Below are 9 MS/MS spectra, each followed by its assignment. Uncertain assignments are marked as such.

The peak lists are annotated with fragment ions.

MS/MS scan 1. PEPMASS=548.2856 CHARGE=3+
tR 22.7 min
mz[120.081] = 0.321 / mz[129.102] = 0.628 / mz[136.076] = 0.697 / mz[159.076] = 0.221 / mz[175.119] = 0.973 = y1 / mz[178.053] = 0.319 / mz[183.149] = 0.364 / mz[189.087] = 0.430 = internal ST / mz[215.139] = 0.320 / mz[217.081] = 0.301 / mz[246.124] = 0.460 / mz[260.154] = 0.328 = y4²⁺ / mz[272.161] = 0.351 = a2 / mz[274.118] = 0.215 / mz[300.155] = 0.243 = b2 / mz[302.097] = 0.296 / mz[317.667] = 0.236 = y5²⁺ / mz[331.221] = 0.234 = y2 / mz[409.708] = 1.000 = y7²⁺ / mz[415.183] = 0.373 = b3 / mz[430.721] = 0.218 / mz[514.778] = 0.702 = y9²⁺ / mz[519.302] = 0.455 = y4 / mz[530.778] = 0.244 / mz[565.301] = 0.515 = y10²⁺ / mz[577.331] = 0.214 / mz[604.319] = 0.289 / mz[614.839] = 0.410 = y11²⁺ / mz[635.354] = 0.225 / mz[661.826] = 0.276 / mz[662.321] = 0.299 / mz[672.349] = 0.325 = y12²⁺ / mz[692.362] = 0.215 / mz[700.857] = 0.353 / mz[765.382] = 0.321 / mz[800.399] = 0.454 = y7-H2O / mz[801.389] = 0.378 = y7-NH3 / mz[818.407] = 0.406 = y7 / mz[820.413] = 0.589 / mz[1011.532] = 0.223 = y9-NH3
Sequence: [+57.0215]-IEDVTPIPSDSTRR
Confidence: low
Other candidates: IE[+57.0215]DVTPIPSDSTRR, very low

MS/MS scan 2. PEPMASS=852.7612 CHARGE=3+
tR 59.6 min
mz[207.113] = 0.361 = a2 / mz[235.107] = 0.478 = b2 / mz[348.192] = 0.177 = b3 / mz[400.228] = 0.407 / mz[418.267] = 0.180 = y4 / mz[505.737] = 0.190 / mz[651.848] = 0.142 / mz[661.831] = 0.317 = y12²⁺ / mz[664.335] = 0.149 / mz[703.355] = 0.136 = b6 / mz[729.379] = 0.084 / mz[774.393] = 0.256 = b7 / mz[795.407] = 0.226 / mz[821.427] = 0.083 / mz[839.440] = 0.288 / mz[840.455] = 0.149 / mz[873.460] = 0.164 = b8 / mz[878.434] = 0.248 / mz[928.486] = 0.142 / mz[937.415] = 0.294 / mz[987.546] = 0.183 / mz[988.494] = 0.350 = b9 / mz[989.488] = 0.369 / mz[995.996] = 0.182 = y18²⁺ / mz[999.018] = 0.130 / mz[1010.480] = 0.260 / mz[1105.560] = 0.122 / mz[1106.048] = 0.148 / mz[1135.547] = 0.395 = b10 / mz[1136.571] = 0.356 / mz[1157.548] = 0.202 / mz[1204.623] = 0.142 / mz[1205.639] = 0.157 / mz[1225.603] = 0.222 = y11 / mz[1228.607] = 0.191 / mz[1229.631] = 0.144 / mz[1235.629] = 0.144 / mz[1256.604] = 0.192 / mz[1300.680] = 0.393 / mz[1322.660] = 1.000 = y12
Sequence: AYLFAHAVDFVPSEENNLVGTLK and a sodium ion in place of a proton (+21.982 Da), position not fixed by the fragments
Confidence: high
Taxon: Homo sapiens

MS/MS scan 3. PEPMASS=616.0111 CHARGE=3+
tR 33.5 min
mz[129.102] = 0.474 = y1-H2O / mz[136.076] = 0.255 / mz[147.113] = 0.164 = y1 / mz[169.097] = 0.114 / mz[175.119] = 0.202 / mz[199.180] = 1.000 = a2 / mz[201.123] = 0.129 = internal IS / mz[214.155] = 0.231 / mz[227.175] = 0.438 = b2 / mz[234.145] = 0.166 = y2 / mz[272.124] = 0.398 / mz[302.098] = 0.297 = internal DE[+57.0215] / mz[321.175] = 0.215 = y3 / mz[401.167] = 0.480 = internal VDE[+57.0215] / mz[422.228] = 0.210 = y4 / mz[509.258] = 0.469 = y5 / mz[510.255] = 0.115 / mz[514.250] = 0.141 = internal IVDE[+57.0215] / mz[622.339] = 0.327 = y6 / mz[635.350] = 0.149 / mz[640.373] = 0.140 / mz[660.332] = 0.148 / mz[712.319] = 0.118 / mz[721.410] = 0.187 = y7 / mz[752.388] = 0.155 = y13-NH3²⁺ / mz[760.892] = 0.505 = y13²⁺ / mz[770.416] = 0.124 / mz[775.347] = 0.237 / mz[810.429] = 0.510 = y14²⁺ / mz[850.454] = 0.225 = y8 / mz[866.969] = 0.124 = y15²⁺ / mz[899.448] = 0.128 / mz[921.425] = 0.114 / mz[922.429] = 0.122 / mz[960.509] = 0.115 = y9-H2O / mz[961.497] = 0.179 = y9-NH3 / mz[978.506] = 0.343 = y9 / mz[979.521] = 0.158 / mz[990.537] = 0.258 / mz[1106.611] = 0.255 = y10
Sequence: IIVDE[+57.0215]LKQEVISTSSK
Confidence: very low
Other candidates: IIVD[+57.0215]ELKQEVISTSSK, very low; IIVDELK[+57.0215]QEVISTSSK, very low

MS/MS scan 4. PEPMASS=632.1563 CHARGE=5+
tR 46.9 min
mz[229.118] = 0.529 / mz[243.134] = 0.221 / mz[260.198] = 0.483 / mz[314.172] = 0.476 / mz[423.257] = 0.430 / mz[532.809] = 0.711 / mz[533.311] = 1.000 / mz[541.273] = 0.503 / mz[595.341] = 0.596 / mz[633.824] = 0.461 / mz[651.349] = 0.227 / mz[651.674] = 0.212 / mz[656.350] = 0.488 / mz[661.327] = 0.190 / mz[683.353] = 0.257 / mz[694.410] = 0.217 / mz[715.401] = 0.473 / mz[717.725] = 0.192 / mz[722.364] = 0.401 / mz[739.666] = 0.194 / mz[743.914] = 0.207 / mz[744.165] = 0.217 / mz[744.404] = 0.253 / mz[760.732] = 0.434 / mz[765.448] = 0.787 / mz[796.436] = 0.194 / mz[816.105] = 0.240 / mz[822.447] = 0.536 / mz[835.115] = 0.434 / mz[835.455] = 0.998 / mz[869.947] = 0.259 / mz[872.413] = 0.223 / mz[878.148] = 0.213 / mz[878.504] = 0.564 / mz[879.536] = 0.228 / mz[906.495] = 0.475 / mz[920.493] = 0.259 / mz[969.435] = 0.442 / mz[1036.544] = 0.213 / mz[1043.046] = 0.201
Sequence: no confident match

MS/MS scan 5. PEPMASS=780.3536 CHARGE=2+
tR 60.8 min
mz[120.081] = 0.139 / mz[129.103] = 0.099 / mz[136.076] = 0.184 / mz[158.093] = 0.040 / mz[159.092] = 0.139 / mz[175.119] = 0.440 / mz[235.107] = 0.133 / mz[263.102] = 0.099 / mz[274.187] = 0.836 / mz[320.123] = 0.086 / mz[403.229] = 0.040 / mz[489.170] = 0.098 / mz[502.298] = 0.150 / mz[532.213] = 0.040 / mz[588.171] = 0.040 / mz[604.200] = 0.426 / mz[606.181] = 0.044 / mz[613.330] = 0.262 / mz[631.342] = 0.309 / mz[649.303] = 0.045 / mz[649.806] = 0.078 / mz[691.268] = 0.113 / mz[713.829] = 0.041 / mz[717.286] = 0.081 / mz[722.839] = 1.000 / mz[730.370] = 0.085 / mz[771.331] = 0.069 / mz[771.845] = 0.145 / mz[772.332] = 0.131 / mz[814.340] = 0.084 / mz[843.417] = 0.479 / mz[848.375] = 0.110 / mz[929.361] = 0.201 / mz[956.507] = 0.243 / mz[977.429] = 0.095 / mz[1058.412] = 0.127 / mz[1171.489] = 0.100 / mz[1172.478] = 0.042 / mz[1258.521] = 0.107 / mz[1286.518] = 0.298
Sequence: none found

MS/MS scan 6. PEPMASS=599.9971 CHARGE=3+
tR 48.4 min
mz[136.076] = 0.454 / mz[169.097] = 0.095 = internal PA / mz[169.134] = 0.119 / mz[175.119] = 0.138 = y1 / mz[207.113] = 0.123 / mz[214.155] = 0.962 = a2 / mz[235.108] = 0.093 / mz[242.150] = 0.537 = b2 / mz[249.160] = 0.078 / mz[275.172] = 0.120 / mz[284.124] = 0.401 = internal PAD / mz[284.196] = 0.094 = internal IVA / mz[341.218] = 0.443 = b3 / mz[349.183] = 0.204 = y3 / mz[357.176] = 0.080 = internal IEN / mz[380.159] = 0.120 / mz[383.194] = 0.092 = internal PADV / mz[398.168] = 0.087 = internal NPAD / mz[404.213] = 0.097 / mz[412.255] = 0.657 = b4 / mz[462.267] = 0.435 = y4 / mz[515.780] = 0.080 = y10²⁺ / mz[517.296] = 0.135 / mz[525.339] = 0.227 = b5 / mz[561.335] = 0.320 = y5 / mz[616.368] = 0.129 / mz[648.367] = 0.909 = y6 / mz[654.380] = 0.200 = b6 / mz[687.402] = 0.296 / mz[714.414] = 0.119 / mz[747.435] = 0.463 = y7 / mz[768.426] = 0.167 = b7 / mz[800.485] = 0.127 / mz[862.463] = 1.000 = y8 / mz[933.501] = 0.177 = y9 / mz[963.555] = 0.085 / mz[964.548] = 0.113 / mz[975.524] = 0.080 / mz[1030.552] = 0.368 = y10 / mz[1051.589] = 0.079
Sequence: [+57.0215]-AIVAIENPADVSVISSR
Confidence: moderate

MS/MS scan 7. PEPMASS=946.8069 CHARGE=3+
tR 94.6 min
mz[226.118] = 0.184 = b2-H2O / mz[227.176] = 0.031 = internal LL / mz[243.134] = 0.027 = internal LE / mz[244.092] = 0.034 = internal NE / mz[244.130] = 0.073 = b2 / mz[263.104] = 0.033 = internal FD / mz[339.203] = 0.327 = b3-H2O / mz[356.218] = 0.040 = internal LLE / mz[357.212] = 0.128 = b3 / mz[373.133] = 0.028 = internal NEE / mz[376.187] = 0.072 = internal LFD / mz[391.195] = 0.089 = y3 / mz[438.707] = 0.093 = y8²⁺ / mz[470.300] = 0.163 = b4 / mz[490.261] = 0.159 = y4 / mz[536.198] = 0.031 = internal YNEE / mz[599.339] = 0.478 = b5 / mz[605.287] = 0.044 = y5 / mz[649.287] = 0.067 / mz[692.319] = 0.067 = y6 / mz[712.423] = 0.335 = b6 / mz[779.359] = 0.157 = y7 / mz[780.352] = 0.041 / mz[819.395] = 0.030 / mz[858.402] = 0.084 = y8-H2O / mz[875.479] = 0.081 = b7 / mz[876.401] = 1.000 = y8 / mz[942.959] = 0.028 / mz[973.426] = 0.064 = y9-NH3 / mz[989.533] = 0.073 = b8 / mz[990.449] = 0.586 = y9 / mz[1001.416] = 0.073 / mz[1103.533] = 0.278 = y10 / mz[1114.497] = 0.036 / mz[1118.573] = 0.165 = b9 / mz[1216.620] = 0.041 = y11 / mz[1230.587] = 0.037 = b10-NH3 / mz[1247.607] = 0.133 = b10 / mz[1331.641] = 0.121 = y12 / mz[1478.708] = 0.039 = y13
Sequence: [+57.0215]-VSLLEIYNEELFDLLNPSSDVSER
Confidence: moderate

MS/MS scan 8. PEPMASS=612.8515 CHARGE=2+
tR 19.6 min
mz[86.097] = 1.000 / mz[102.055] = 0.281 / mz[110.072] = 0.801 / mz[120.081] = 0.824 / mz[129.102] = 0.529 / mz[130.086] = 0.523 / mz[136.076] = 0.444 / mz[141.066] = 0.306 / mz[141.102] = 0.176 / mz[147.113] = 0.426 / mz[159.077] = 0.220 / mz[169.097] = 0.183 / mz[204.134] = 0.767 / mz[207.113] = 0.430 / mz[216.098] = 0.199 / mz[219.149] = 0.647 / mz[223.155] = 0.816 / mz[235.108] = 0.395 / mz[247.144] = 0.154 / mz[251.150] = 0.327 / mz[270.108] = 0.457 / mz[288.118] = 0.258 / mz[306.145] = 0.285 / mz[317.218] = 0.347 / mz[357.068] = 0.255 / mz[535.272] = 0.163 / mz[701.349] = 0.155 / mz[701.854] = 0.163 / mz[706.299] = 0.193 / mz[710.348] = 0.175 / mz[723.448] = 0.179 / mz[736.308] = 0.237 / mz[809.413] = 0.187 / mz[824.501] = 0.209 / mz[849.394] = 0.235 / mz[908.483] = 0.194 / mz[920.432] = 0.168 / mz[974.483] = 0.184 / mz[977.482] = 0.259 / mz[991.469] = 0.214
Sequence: unknown

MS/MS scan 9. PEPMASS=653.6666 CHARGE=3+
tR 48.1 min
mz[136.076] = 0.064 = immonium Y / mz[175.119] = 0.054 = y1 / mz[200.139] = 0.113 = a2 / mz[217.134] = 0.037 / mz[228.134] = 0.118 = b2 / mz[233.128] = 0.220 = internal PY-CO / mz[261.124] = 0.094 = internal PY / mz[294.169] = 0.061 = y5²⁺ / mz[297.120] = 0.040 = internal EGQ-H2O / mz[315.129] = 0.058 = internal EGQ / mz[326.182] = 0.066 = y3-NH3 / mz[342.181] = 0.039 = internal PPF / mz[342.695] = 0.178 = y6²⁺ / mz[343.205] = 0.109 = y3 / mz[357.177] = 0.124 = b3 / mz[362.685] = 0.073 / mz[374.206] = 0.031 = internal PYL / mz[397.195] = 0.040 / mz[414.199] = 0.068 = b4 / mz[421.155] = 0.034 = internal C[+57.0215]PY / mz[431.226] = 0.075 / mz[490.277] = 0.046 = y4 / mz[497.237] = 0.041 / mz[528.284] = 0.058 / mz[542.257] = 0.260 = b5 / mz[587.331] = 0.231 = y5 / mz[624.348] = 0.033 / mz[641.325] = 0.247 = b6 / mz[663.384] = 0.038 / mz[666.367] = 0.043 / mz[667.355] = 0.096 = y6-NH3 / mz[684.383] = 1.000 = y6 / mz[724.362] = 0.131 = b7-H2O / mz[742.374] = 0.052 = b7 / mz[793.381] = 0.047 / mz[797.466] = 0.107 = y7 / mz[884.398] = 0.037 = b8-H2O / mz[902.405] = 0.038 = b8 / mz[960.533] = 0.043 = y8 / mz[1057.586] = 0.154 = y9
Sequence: [+57.0215]-VAEGQVTC[+57.0215]PYLPPFPAR
Confidence: moderate

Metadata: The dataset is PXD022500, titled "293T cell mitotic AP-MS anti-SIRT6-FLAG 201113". Organism: Homo sapiens. Digest: trypsin. The fragmentation method was HCD, and the measurements were made on Q Exactive HF.